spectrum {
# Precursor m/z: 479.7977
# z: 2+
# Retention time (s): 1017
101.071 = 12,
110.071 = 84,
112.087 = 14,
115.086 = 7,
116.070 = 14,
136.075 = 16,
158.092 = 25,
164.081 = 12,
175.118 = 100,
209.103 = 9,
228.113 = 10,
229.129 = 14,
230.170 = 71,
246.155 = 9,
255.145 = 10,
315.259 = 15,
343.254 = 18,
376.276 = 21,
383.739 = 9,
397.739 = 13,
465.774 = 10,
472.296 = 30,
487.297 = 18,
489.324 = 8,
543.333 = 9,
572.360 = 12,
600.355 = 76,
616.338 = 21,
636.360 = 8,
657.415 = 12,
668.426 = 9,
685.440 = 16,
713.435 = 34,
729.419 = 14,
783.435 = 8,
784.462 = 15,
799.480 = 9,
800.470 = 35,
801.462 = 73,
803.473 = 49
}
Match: (+229.16)-LEAGIAR
Match probability: 0.95
Elemental formula: C39[13C]4H76N11[15N]O12
Share of listed intensity explained: 52%
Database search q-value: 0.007
Protein: Unc-13 homolog D (UNC13D, A0A8V1AQ62)
Neutral mass: 957.581 Da
Residues the ladder does not order: none
Ion assignments: 175.118: y1; 600.355: b4; 230.170: intact tag; 713.435: b5; 472.296: b2; 158.092: y1-17; 616.338: y6; 487.297: y5; 343.254: b1; 685.440: a5; 315.259: a1; 784.462: b6; 229.129: y2-17; 112.087: imm(R-17); 572.360: a4; 543.333: b3; 246.155: y2

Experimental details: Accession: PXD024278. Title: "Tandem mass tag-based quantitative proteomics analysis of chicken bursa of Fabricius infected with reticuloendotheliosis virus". Sample: Gallus gallus. Digestion: trypsin. Note that the data were acquired on Q Exactive Plus with HCD fragmentation.